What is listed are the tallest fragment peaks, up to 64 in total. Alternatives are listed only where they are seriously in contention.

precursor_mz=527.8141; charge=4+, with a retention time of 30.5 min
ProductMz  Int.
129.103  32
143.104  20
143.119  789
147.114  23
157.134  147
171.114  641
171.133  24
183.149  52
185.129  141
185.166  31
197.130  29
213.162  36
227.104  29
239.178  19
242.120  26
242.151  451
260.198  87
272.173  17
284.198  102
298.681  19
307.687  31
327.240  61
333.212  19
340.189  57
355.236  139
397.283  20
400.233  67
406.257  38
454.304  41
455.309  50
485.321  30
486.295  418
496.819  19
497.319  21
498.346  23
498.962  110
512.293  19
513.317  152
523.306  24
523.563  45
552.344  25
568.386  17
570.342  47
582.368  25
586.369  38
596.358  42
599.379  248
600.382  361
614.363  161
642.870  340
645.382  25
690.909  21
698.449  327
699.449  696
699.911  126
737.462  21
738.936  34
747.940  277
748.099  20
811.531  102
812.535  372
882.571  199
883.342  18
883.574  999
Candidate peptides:
- RGSVLTPLGTLRETELLPR: 90%
Precursor mass error: +7.6 ppm | Matched intensity: 17% | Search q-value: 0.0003 | Protein match: Glycerol-3-phosphate dehydrogenase (DEACI_1302, A0A8S0W7E1) | Position in protein: 88-106 | Species: Acididesulfobacillus acetoxydans | Measured neutral mass: 2107.227 Da | Order not shown by the fragments: R1-V4, P7-L8, G9-E13, T14-E15
Peak labels:
y11²⁺ 642.870
y13²⁺ 747.940
b6 614.363
b5 513.317
y13³⁺ 498.962
b4 400.233
y15³⁺ 570.342
precursor-NH3⁴⁺ 523.563
b6-H2O 596.358
a6 586.369
y13-H2O²⁺ 738.936
b6²⁺ 307.687
a5 485.321
b18³⁺ 645.382
precursor-H2O⁴⁺ 523.306
y4 498.346
b13²⁺ 690.909
b6-H2O²⁺ 298.681
y2 272.173
Apparently also in the isolation window: AVALVLPELK (2+, m/z 526.84): y1 147.114, b2 171.114, b3 242.151, y2 260.198, b4 355.236, b5 454.304, y4 486.295, y5 599.379, y6 698.449, y7 811.531, y8 882.571

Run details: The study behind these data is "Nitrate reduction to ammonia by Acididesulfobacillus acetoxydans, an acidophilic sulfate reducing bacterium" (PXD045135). Organism(s): Acididesulfobacillus acetoxydans. Sample conditions: strain: DSM 29876; material: cells; medium: anoxic basal medium with glycerol and yeast extract; time: mid-exponential phase; treatment: sulfate as electron acceptor (20 mM sulfate). Protein cleavage by trypsin. Spectra from Orbitrap Exploris 480, fragmentation method HCD.